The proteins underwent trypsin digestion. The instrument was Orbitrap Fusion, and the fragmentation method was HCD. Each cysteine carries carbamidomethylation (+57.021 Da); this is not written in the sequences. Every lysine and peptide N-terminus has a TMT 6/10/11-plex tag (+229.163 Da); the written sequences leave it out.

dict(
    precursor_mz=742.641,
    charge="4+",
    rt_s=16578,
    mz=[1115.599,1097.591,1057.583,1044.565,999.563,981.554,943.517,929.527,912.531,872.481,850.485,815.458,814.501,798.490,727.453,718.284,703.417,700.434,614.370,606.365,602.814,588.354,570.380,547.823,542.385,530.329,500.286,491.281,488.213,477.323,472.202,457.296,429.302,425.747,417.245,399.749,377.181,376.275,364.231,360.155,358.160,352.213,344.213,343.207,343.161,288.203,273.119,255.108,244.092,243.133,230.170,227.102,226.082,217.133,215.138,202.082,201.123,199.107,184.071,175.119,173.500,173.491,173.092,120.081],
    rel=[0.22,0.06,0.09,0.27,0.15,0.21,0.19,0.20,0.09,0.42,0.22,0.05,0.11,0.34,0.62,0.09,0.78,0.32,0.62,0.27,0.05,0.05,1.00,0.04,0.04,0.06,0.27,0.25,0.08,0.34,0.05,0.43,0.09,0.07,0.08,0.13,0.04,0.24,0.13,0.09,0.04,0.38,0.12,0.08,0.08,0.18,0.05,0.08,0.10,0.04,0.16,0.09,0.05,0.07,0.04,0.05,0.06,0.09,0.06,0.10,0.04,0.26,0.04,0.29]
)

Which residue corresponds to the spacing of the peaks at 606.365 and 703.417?
They sit 97.052 apart, and that matches proline (P) (residue mass 97.053).

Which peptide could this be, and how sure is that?
NIIPFDQM[Oxidation]TIEDLNEVFPETK - firm, 99%

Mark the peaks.
376.275 [y1], 477.323 [y2], 606.365 [y3], 703.417 [y4], 352.213 [y4^2], 850.485 [y5], 425.747 [y5^2], 344.213 [b1], 457.296 [b2], 570.380 [b3], 814.501 [b5], 929.527 [b6], 1057.583 [b7], 588.354 [y3-H2O], 343.207 [y4-H2O^2], 429.302 [a2], 542.385 [a3], 199.107 [int PE-CO], 215.138 [int TI], 227.102 [int PE], 243.133 [int IE], 244.092 [int DQ], 343.161 [int DLN], 358.160 [int IED], 360.155 [int PFD], 472.202 [int EDLN], 488.213 [int PFDQ], 120.081 [immonium F], 230.170 [cleaved tag]

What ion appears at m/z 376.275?
m/z 376.275 is y1: the last residue (K), charge 1+.

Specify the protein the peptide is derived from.
ATP synthase peripheral stalk subunit d, mitochondrial (ATP5PD, A0A8D0MU98), residues 134 to 154 (not unique: other genes encoding it, 1).

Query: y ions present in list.
y1, y2, y3, y4 and y5.

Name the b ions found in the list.
b1, b2, b3, b5, b6 and b7.